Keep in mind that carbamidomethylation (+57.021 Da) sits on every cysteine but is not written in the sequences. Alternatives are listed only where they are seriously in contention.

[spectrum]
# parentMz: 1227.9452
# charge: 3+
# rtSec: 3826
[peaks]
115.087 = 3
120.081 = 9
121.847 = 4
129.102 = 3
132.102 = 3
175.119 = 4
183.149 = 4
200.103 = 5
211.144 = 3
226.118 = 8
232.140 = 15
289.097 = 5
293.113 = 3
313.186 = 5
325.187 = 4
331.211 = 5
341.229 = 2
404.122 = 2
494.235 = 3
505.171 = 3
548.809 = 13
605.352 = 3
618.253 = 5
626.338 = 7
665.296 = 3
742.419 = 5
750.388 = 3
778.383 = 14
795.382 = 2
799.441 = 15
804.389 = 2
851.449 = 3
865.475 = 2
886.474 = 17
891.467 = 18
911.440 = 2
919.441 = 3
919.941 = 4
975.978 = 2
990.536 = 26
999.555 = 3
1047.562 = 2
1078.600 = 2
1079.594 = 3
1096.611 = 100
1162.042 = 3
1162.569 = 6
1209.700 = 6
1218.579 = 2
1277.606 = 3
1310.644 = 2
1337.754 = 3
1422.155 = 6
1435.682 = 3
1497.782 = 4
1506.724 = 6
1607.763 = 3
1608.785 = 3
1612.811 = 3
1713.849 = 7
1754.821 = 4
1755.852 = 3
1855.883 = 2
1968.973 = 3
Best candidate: HAGDLGNIIVGDDGTATFTITDCQIPLSGPNSIVGR
Estimated probability: 0.99
Other contenders: none found
Modifications: only the fixed ones
Formula: C157H253N45O55S
Monoisotopic mass: 3680.8104 Da
Error: +0.9 ppm
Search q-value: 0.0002
Neutral mass: 3680.814 Da
Matched peaks: y11 = 1096.611, b10 = 990.536, b9 = 891.467, y9 = 886.474, y8 = 799.441, y2 = 232.140, b8 = 778.383, y11(2+) = 548.809, immonium F = 120.081, y16 = 1713.849, y12 = 1209.700, b16 = 1506.724, y7 = 742.419, y3 = 331.211, int(CQ) = 289.097, b19-H2O(2+) 13C = 919.941, int(IP-CO) = 183.149, y1 = 175.119, y14 = 1497.782, b18 = 1754.821, b15 = 1435.682, int(TDCQ) = 505.171, y15 = 1612.811, b7 = 665.296, b19-H2O(2+) = 919.441, y10 = 999.555, a8 = 750.388, y13 = 1337.754, int(IP) = 211.144, y12(2+) = 605.352, b20 = 1968.973, b17 = 1607.763, y11-H2O 13C = 1079.594, b13 = 1277.606, b5 = 494.235, int(DCQ) = 404.122, b20-H2O(2+) = 975.978, b11 = 1047.562, b17-H2O(2+) = 795.382, b17(2+) = 804.389, b19 = 1855.883, y11-H2O = 1078.600

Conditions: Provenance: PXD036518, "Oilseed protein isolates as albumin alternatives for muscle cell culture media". Experimental condition: organism: Brassica napus; material: rapeseed protein isolate; extract: alkaline extraction, acid precipitation, soluble at pH 7.2, ultrafiltration 3 kDa. enzyme=trypsin. Acquisition: HCD on Orbitrap Exploris 480.